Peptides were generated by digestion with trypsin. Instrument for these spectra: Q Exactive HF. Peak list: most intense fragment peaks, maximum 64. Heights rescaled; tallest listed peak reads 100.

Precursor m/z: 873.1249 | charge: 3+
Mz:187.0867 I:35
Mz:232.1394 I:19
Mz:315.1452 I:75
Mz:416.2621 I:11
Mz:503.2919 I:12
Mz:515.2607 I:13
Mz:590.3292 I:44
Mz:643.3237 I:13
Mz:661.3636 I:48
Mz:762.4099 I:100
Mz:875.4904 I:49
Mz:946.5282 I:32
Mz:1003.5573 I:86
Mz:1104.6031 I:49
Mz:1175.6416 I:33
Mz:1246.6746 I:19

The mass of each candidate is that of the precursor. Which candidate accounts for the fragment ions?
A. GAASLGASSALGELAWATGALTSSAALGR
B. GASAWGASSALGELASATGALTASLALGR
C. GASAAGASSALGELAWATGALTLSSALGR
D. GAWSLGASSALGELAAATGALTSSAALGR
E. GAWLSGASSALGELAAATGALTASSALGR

Choice E, GAWLSGASSALGELAAATGALTASSALGR. Matched b and y ions: 9 for A, 2 for B, 4 for C, 13 for D and 15 for E.

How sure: 99%
Identified fragments:
232.1394	y2
315.1452	b3
416.2621	y4
503.2919	y5
515.2607	b5
590.3292	y6
643.3237	b7
661.3636	y7
762.4099	y8
875.4904	y9
946.5282	y10
1003.5573	y11
1104.6031	y12
1175.6416	y13
1246.6746	y14